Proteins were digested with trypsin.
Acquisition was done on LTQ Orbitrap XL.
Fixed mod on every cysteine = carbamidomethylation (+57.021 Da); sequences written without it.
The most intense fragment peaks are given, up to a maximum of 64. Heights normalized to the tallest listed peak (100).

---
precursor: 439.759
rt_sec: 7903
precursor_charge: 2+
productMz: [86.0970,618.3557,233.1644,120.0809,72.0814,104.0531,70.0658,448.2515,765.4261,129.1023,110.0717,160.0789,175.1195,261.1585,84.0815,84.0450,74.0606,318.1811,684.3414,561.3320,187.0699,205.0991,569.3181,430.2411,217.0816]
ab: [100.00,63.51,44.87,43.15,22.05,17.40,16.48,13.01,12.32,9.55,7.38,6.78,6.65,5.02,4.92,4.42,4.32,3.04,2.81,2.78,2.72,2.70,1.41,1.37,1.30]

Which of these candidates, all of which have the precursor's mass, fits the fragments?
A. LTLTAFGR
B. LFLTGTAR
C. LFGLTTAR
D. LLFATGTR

The answer is C. Ion types: b and y; matched: 2 for A, 4 for B, 7 for C and 2 for D.

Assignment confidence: secure, 99%
Matched peaks: 74.0606: Imm-T | 86.0970: Imm-L/I | 120.0809: Imm-F | 175.1195: y1 | 205.0991: int. FG | 233.1644: a2 | 261.1585: b2 | 318.1811: b3 | 430.2411: y4-H2O | 448.2515: y4 | 561.3320: y5 | 618.3557: y6 | 765.4261: y7